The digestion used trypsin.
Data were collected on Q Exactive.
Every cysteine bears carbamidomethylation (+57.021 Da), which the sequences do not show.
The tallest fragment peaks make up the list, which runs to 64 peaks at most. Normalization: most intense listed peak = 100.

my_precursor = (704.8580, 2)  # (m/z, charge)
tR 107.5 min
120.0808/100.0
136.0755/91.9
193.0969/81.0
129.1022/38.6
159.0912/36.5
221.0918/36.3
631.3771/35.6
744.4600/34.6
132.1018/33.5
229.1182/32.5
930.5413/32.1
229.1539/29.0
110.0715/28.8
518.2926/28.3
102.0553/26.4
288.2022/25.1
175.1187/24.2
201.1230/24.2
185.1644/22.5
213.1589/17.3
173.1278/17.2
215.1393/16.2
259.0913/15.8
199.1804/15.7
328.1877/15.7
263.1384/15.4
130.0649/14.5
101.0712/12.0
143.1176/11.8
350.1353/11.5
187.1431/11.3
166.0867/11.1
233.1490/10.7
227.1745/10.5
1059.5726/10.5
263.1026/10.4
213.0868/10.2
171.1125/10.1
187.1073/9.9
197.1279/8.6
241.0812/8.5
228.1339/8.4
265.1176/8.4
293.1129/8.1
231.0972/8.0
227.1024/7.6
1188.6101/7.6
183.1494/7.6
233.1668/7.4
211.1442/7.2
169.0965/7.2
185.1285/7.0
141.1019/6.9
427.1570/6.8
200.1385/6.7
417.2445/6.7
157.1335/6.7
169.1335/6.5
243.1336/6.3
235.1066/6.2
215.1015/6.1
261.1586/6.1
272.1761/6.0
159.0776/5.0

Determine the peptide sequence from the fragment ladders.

From precursor m/z 704.8580 and charge 2+, the neutral mass comes to 1407.701 Da.

Start at 19.018 (water plus a proton) and follow the y series from the C-terminus:
y1 175.1187: +156.1009 = R
y2 288.2022: +113.0835 = L/I
y3 417.2445: +129.0423 = E
y4 518.2926: +101.0481 = T
y5 631.3771: +113.0845 = L/I
y6 744.4600: +113.0829 = L/I
y7 930.5413: +186.0813 = W
y8 1059.5726: +129.0313 = E
Delta (MH+ - last y): 349.14 = maybe W + Y; order not shown

b ladder, read from the N-terminal end, beginning with a proton (1.007):
b2 221.0918: +220.0845 = maybe G + Y; order not shown
b3 350.1353: +129.0435 = E

Sequence with mass gaps: [220.0845]EEWLLTELR. Each L may be isoleucine.

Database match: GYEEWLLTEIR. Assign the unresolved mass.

220.0845: GY, 220.085 by calculation
Peptide mass: 1407.703 Da (calculated).

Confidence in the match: near certain
What each peak is:
102.0553	immonium E
136.0755	immonium Y
159.0912	immonium W
175.1187	y1
193.0969	a2
221.0918	b2
288.2022	y2
350.1353	b3
417.2445	y3
518.2926	y4
631.3771	y5
744.4600	y6
930.5413	y7
1059.5726	y8